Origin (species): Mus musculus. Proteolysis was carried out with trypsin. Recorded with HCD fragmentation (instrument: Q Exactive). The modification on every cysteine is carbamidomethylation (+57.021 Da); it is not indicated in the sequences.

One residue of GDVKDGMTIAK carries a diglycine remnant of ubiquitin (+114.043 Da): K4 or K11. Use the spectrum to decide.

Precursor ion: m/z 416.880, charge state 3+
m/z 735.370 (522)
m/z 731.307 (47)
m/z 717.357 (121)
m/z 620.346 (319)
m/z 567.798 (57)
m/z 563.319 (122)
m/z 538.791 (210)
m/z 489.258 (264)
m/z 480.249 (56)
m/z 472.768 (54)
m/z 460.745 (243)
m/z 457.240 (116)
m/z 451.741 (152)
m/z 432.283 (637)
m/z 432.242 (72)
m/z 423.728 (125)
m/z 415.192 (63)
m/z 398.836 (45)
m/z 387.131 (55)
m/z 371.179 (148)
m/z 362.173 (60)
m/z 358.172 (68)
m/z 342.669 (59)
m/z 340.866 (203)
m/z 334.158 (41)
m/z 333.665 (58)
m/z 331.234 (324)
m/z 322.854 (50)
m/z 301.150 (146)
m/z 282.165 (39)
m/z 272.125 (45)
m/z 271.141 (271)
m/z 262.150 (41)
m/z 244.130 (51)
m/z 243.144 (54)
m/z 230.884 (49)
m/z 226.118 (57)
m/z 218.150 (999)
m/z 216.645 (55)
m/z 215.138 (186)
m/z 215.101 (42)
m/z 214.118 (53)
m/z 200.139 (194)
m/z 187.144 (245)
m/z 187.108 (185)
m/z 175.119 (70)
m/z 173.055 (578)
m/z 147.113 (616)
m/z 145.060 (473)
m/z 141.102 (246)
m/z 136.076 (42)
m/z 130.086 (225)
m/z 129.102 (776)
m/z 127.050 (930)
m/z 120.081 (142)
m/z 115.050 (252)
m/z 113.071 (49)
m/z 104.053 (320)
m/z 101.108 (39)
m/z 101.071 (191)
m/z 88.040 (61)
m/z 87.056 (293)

K4 bears the modification, and the peptide is GDVK[GG]DGMTIAK. The observation of y1+ at 147.113, y2+ at 218.150 and y4+ at 432.283 is consistent with K4 and inconsistent with K11.

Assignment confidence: near certain
Assigned peaks: y2+ 218.15, y1-H2O+ 129.10, y4+ 432.28, y1+ 147.11, b2+ 173.06, y7+ 735.37, a2+ 145.06, y3+ 331.23, imm(M) 104.05, y6+ 620.35, y8++ 489.26, internal-TI-CO 187.14, y1-NH3+ 130.09, y9++ 538.79, y2-H2O+ 200.14, internal-TI 215.14, internal-DV-CO 187.11, y5+ 563.32, y7-H2O+ 717.36, internal-DVK[GG] 457.24, internal-K[GG]D 358.17, internal-K[GG]DG 415.19, imm(D) 88.04, y8-H2O++ 480.25, y4++ 216.65, a3+ 244.13, b3+ 272.13, internal-DV 215.10, imm(K) 101.11, y5++ 282.17